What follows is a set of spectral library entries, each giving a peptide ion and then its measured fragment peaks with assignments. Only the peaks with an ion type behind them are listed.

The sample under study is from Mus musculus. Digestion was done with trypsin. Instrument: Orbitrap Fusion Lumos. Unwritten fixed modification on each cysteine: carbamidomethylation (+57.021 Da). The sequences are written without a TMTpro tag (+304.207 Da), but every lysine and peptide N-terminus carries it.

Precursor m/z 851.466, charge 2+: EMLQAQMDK
305.217 640 intact tag
434.259 908 b1+
451.323 999 y1+
565.301 851 b2+
678.388 875 b3+
697.392 441 y3+
806.440 717 b4+
825.442 360 y4+
896.492 545 y5+
Probability: 99%

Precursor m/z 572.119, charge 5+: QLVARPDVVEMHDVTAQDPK
101.072 164 Q immonium
102.056 89 E immonium
104.053 75 M immonium
110.072 793 H immonium
253.095 103 int HD
274.691 711 y2++
305.216 121 intact tag
384.134 74 int MHD
433.277 70 b1+
436.786 48 b5++
451.322 902 y1+
542.829 288 b7++
548.375 694 y2+
560.650 106 b12+++
592.361 119 b8++
598.990 999 b13+++
632.007 78 b14+++
641.898 162 b9++
706.416 872 b10++
723.367 50 y10++
771.941 722 b11++
897.981 93 b13++
898.484 111 b13++ isotope
Probability: 99%

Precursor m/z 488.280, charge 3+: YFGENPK
102.055 289 E immonium
120.081 999 F immonium
136.076 114 Y immonium
274.691 182 y2++
305.217 294 intact tag
440.289 122 a1+
451.323 522 y1+
468.281 384 b1+
548.376 265 y2+
587.350 93 a2+
615.345 170 b2+
672.371 227 b3+
801.418 138 b4+
Probability: 98%

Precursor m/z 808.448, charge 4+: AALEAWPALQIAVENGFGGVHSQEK
101.071 67 Q immonium
110.072 95 H immonium
141.103 132 int PA-CO
159.092 625 W immonium
169.097 285 int PA
242.151 148 int LQ
282.183 134 int PAL
305.214 133 intact tag
348.257 88 a1+
376.253 351 b1+
410.241 217 int PALQ
447.290 122 b2+
451.325 146 y1+
466.757 62 y5++
507.294 197 y6-H2O++
560.377 156 b3+
564.315 999 y8-H2O++
573.313 106 y8++
580.370 137 y2+
675.365 116 y10++
689.418 402 b4+
708.421 107 y3+
760.455 949 b5+
795.458 297 y4+
932.517 164 y5+
946.536 453 b6+
1114.616 52 b8+
1145.623 79 y8+
Probability: 99%

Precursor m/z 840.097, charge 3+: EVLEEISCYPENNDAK
102.056 230 E immonium
136.077 334 Y immonium
451.323 573 y1+
522.359 231 y2+
533.333 285 b2+
646.411 312 b3+
775.453 532 b4+
865.487 141 y5+
904.493 999 b5+
994.528 120 y6+
1091.565 237 y7+
1104.624 134 b7+
1524.774 243 b10+
Probability: 99%